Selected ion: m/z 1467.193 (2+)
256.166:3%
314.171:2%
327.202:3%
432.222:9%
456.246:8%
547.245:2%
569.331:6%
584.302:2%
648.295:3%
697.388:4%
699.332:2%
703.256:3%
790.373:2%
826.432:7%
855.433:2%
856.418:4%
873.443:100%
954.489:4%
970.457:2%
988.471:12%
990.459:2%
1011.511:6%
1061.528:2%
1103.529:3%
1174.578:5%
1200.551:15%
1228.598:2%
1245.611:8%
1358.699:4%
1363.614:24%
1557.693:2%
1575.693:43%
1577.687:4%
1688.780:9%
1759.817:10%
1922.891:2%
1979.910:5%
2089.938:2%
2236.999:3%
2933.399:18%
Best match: AAIAELQEQGYALPDYPDDPKTDQER
Match confidence: 0.99
Mods: none
Chemical formula: C127H193N33O47
Calculated monoisotopic mass: 2932.3727 Da
Bonds covered: 18 of 25
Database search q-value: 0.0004
From protein: Isocitrate dehydrogenase [NADP] (icd2, A0ABY3ZAJ5)
Residues: 95-120
Neutral mass: 2932.371 Da
Fragment ions:
256.17: b3
314.17: internal IAE
327.20: b4
432.22: y3
456.25: b5
547.25: y4
569.33: b6
648.30: y5
697.39: b7
699.33: internal PKTDQE
703.26: internal PDYPDD
826.43: b8
855.43: y7-H2O
856.42: y7-NH3
873.44: y7
954.49: b9
970.46: y8-H2O
988.47: y8
990.46: y17++
1011.51: b10
1174.58: b11
1200.55: y10
1245.61: b12
1358.70: b13
1363.61: y11
1557.69: y13-H2O
1575.69: y13
1688.78: y14
1759.82: y15
1922.89: y16
1979.91: y17
2089.94: y18-H2O
2237.00: y19
2933.40: precursor

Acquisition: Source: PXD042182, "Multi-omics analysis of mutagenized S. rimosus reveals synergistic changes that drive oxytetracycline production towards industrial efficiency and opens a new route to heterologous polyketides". The specimen is from Streptomyces rimosus subsp. rimosus. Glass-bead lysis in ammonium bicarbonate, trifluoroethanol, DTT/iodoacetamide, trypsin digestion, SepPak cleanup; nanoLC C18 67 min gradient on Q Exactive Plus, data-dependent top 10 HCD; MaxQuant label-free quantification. For digestion, trypsin was used. Processing: isotope clusters collapsed and converted to charge 1; other peaks left as measured.